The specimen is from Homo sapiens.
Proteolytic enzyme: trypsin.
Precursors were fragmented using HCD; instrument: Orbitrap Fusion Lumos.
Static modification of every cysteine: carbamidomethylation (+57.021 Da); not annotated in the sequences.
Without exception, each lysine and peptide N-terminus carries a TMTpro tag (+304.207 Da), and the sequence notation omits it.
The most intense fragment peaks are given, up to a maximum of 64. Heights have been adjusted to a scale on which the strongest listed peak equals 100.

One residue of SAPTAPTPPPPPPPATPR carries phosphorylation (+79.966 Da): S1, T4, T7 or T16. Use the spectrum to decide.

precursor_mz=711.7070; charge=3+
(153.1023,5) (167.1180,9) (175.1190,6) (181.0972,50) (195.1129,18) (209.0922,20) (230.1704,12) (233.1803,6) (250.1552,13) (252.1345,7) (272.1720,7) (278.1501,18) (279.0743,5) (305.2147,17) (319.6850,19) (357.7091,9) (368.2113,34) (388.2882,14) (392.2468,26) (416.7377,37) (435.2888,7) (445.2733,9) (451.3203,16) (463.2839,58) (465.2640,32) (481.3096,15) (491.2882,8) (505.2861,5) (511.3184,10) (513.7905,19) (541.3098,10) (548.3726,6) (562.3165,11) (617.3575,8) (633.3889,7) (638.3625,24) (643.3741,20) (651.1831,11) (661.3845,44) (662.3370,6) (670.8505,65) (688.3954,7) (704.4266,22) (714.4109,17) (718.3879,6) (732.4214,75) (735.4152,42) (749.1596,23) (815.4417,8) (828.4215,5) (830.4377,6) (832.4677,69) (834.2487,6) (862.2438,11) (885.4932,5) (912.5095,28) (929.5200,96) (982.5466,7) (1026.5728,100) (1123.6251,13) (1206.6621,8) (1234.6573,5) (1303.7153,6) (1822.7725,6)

Agreement with b4 at 661.3845 and b5 at 732.4214 is found for T7 but not for T4. T7 fits b2 at 463.2839, b4 at 661.3845 and b5 at 732.4214; the alternative, S1, fails to. A modification at T7 accounts for y8 at 832.4677, y9 at 929.5200 and y10 at 1026.5728, whereas one at T16 does not. The site of modification is T7; the peptide is SAPTAPT[Phospho]PPPPPPPATPR.

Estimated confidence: 0.99
Peak assignments: 167.1180 (int(PP-CO)), 175.1190 (y1), 195.1129 (int(PP)), 272.1720 (y2), 279.0743 (int(PT[Phospho])), 305.2147 (intact tag), 319.6850 (y6^2), 368.2113 (y7^2), 392.2468 (b1), 416.7377 (y8^2), 435.2888 (a2), 445.2733 (b2-H2O), 463.2839 (b2), 465.2640 (y9^2), 513.7905 (y10^2), 541.3098 (y5), 562.3165 (y11^2), 633.3889 (a4), 638.3625 (y6), 643.3741 (b4-H2O), 661.3845 (b4), 704.4266 (a5), 714.4109 (b5-H2O), 718.3879 (y7-NH3), 732.4214 (b5), 735.4152 (y7), 815.4417 (y8-NH3), 832.4677 (y8), 912.5095 (b7-H3PO4), 929.5200 (y9), 1026.5728 (y10), 1123.6251 (y11), 1206.6621 (y12-H3PO4), 1303.7153 (y13-H3PO4)